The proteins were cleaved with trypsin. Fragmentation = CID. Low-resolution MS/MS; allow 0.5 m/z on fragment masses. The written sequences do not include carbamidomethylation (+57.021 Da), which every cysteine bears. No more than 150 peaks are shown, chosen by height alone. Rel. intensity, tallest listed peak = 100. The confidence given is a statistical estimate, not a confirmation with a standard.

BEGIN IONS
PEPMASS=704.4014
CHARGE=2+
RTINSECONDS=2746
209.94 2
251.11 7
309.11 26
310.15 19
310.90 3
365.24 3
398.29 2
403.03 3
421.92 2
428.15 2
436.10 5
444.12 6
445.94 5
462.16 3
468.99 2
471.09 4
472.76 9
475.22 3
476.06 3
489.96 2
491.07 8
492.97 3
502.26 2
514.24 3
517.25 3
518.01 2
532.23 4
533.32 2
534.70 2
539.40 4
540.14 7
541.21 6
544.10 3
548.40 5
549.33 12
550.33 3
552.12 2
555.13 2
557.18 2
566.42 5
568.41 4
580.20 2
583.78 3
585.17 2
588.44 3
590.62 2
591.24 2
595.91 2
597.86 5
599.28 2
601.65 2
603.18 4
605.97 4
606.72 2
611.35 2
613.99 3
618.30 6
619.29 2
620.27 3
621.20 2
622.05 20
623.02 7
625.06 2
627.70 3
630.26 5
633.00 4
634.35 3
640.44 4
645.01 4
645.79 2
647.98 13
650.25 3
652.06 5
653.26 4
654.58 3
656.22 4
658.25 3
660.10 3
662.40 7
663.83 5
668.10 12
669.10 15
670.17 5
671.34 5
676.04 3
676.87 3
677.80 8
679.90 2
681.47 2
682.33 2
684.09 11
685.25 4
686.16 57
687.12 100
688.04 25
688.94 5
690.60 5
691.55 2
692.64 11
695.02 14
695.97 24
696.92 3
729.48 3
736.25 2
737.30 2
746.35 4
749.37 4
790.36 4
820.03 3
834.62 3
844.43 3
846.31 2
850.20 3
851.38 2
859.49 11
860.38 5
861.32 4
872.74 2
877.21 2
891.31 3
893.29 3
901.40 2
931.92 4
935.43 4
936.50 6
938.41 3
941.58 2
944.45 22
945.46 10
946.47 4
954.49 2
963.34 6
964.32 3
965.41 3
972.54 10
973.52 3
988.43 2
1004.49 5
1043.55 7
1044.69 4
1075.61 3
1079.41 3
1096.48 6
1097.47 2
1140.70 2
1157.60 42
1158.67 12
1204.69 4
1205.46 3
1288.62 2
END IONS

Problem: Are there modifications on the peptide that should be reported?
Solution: No, none.

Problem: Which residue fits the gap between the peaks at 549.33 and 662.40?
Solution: Taking the difference yields 113.07, in agreement with leucine or isoleucine (L/I), residue mass 113.08.

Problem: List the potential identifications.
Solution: IHNAILQTIAEGK
Chance of being right: 0.99

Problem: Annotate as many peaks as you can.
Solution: 1157.60 y11 | 647.98 y12++ | 549.33 b5 | 1158.67 y11 isotope | 859.49 y8 | 972.54 y9 | 662.40 b6 | 251.11 b2 | 618.30 y6 | 1004.49 b9 | 860.38 y8 isotope | 1204.69 b11 | 790.36 b7 | 365.24 b3 | 1075.61 b10 | 517.25 y5 | 973.52 y9 isotope | 550.33 b5 isotope | 619.29 y6 isotope

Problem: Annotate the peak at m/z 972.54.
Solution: That peak, m/z 972.54, is y9: the last 9 residues (ILQTIAEGK), charge 1+.

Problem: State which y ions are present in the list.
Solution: y5, y6, y8, y9, y11 and y12.